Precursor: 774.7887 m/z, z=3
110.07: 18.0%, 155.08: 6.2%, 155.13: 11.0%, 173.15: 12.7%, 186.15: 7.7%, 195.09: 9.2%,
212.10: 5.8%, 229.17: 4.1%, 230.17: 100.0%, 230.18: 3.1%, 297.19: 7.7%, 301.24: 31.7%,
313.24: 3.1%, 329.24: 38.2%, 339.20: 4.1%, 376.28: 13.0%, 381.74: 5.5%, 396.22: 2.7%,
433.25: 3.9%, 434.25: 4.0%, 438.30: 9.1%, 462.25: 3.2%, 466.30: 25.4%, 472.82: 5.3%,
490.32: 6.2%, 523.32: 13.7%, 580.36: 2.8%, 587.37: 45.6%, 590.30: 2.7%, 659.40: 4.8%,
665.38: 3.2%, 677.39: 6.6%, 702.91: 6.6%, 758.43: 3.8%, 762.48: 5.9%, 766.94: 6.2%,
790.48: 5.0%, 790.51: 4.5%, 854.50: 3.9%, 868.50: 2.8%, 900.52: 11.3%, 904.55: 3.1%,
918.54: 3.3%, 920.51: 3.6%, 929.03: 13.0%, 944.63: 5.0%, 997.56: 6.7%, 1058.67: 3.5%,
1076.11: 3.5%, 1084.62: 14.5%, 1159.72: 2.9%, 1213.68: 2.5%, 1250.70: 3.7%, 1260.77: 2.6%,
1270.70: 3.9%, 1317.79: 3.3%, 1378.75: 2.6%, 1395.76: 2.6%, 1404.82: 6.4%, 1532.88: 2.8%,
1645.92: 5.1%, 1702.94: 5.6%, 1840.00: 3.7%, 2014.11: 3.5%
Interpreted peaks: y1 +K[TMT6plex] at 376.28 | y2 +N at 490.32 | y3 +P at 587.37 | y4 +K[TMT6plex] at 944.63 | y4 2+ at 472.82 | y5 +N at 1058.67 | y6 +T at 1159.72 | y6 2+ at 580.36 | y7 +T at 1260.77 | y8 +G at 1317.79 | y8 2+ at 659.40 | y9 +S at 1404.82 | y9 2+ at 702.91 | y10 +Q at 1532.88 | y10 2+ at 766.94 | y13 2+ +PGI at 900.52 | y14 2+ +G at 929.03 | y15 2+ +H at 997.56 | y15 3+ at 665.38 | b1 +[TMT6plex]-V at 329.24 | b2 +H at 466.30 | b3 +G at 523.32 | b5 +PG at 677.39 | b5 2+ at 339.20 | b6 +I at 790.48 | b7 +Q at 918.54 | b13 2+ at 868.50 | y10-NH3 2+ at 758.43 | a1 at 301.24 | a2 at 438.30 | a6 at 762.48 | internal GP at 155.08 | internal HG at 195.09 | internal PN at 212.10 | internal PGIQ at 396.22 | Imm-H at 110.07 | whole tag at 230.17
Best match: [TMT6plex]-VHGPGIQSGTTNK[TMT6plex]PNK[TMT6plex]
P(correct): 99%
PTMs: a TMT 6/10/11-plex tag on the N-terminus, a TMT 6/10/11-plex tag on K13 and a TMT 6/10/11-plex tag on K16
Mass error: +0.8 ppm
Bonds covered: 14 of 15
Species: Homo sapiens
Measured neutral mass: 2321.344 Da
Order taken from the database: P4-G5

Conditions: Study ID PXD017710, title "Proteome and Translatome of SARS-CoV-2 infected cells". Origin (species): Homo sapiens. Human cells were infected with SARS-CoV-2 and their proteome and translatome were profiled at 2, 6, 10 and 24 hours after infection. Samples were multiplexed with TMT labelling, with a bridge channel of control sample, and the pooled multiplex was fractionated by high-pH reversed-phase chromatography. The sample: run type: fraction series; material: cells; fraction: 8. Protease used: trypsin. Mass spectrometer: Q Exactive HF. Fragmentation method: HCD.